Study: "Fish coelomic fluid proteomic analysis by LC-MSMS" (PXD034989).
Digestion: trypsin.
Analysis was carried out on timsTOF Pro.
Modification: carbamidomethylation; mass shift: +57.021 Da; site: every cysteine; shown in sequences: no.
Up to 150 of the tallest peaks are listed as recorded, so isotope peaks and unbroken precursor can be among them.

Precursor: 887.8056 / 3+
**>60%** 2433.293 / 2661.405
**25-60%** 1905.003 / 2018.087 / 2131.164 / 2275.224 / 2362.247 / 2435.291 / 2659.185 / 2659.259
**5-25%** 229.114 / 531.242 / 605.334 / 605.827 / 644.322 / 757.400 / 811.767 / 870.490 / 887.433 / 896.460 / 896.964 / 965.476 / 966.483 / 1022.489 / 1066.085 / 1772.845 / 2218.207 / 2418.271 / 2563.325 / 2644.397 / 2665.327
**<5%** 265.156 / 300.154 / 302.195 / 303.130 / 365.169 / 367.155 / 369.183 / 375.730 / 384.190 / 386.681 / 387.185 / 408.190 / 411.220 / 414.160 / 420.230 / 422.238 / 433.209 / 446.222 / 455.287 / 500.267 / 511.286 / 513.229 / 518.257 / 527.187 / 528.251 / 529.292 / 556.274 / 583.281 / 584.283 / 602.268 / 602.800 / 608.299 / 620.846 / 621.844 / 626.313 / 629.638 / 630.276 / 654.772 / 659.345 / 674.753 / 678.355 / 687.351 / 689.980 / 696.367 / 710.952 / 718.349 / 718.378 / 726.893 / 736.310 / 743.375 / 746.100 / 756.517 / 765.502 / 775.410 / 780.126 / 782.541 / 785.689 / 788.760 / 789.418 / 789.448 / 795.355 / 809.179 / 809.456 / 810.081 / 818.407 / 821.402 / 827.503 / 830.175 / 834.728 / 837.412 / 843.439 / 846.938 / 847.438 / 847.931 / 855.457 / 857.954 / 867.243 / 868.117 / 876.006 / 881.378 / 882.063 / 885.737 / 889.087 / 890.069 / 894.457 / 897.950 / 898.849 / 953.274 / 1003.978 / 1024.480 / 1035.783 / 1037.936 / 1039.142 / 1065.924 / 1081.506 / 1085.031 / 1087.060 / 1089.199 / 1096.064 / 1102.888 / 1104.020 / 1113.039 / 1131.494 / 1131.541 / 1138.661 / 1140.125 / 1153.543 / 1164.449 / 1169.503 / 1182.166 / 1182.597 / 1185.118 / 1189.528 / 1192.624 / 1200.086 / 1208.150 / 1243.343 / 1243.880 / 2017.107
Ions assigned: y4+ = 446.222, y11++ = 605.334, y14++ +RPD = 789.418, y15++ +D = 846.938, y16++ +V = 896.460, y17+ +I = 1905.003, y18+ +I = 2018.087, y19+ +I = 2131.164, y19++ = 1066.085, y20+ +S = 2218.207, y21+ +G = 2275.224, y22+ +S = 2362.247, y23+ +A = 2433.293, y23+++ = 811.767, b2+ +VE = 229.114, b3+ +A = 300.154, b6+ +SGS = 531.242, b7+ +I = 644.322, b8+ +I = 757.400, b9+ +I = 870.490, b12++ +VDR = 620.846, b14++ +PD = 726.893, b15++ +P = 775.410, b23+ = 2418.271, y11-NH3+ = 1192.624, y23-H2O++ = 1208.150, b4-H2O+ = 369.183, b6-H2O+ = 513.229, b7-H2O+ = 626.313, b14-NH3++ = 718.378, prec+ = 2661.405, int ASGS = 303.130, y15++ isotope = 847.438, y16++ isotope = 896.964
Sequences that fit:
#1 VEASGSIIIVDRPDPPTQLQVSDPK, probability 99%
Matched intensity: 54%
Bonds covered: 15 of 24
Protein: Neural cell adhesion molecule L1 (l1cama, A0A8K9X6J6)
Location: 621-645
Residues the ladder does not order: V1-E2, P13-D14, P16-V21, S22-D23, P24-K25